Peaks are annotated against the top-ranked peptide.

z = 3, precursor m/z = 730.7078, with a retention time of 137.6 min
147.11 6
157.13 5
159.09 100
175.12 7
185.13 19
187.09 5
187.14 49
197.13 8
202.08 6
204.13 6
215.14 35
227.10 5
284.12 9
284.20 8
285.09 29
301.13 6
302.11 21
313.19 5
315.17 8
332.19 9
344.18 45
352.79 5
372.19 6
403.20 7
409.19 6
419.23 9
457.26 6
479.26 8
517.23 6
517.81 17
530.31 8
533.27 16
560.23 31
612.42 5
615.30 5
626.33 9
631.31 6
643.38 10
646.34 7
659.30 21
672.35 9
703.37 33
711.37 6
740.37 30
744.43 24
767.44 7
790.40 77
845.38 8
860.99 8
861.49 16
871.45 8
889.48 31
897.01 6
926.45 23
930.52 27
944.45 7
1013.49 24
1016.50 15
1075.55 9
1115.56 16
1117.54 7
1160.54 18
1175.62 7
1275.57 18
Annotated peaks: {"y1 +K": 147.11, "y2 +G": 204.13, "y3 +Q": 332.19, "y4 +S": 419.23, "y5 +N": 533.27, "y6 +L": 646.34, "y7 +G": 703.37, "y8 +S": 790.40, "y9 +V": 889.48, "y10 +W": 1075.55, "b2 +TL": 215.14, "b3 +E": 344.18, "b4 +I": 457.26, "b9": 1016.50, "b10 +V": 1115.56, "y3-NH3": 315.17, "b2-H2O": 197.13, "a2": 187.14, "int PE": 227.10, "int PEG": 284.12, "int SGLN": 372.19, "int PEGFE": 560.23, "int PEGFEV": 659.30, "Imm-W": 159.09}
Peptide call: TLEIPEGFEVWVSGLNSQGK
P(correct): 99%
Mods: none; Formula: C99H152N24O32; Calculated mass: 2189.1004 Da; Mass error: +0.5 ppm; Share of listed intensity explained: 55%; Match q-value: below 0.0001; From protein: FecR protein domain-containing protein (Bd2101, Q6MLB3); Position in protein: 128-147; Protein's organism: Bdellovibrio bacteriovorus; Precursor neutral mass: 2189.102 Da; Order not fixed by the main ion series: T1-L2, P5-E9
Probable co-eluting peptide: WDFSWNFFNAK/2 at m/z 731.34, with b2 302.11, y4 479.26, y5 626.33, y6 740.37, y7 926.45, y8 1013.49, y10 1275.57

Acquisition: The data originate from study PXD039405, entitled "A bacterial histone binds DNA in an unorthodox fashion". Recorded for this sample: organism: Bdellovibrio bacteriovorus; material: cells; extract: whole cell extract; method: Q Exactive, HCD, 120 min gradient. Peptides were produced with trypsin as the protease. The data were collected using HCD fragmentation.